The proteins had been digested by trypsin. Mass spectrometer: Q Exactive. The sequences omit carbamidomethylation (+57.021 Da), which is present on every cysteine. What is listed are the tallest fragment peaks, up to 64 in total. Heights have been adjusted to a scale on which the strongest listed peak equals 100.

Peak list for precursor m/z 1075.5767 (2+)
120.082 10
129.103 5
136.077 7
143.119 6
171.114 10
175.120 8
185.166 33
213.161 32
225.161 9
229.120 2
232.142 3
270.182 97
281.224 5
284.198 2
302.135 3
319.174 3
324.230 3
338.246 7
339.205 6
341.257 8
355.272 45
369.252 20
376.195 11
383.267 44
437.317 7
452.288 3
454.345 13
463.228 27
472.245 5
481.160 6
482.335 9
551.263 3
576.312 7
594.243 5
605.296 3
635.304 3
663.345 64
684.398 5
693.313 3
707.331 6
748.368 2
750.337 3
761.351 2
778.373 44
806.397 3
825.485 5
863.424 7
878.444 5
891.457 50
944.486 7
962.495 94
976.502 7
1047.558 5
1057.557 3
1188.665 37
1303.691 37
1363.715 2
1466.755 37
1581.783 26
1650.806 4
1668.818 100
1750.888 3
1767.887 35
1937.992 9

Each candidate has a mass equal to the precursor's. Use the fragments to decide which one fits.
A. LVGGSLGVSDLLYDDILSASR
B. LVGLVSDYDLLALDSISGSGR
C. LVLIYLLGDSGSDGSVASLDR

Candidate B: LVGLVSDYDLLALDSISGSGR.

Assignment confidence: 99%
Assignments:
imm. Y 136.077
GL-CO internal 143.119
GL internal 171.114
y1 175.120
a2 185.166
b2 213.161
DL internal 229.120
y2 232.142
b3 270.182
VSD internal 302.135
y3 319.174
a4 355.272
VGLV internal 369.252
y4 376.195
b4 383.267
y5 463.228
SDYD internal 481.160
b5 482.335
y6 576.312
y7 663.345
b7 684.398
y8-NH3 761.351
y8 778.373
y9 891.457
b9 962.495
b10-H2O 1057.557
b11 1188.665
y13 1303.691
y14 1466.755
y15 1581.783
y16-H2O 1650.806
y16 1668.818
y17 1767.887
y19 1937.992